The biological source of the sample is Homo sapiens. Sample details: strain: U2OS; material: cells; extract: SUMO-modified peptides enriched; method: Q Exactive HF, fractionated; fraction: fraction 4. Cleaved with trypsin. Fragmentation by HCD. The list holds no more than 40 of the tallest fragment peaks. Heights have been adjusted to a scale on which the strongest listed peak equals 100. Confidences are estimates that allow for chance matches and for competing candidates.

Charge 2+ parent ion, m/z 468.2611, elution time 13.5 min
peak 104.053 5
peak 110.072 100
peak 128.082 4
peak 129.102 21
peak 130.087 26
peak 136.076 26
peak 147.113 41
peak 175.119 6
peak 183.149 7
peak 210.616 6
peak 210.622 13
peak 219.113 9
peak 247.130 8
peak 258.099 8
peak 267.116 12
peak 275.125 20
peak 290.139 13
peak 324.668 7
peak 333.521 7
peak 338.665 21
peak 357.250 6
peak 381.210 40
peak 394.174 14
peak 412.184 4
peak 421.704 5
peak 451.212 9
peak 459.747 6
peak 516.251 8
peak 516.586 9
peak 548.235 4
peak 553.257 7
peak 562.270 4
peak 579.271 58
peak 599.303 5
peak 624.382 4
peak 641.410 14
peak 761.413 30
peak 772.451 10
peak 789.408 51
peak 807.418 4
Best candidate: YMRQPIK (99%)
Molecular formula: C42H70N12O10S; Backbone bonds with an ion: 6 of 6; Stretches of unproven order: none
Interpreted peaks:
147.11 → y1
357.25 → y3
641.41 → y5
772.45 → y6
451.21 → b3
579.27 → b4
290.14 → b4^2+
338.67 → b5^2+
789.41 → b6
129.10 → y1-H2O
130.09 → y1-NH3
624.38 → y5-NH3
267.12 → a2
761.41 → a6
459.75 → p-NH3^2+
104.05 → imm M
136.08 → imm Y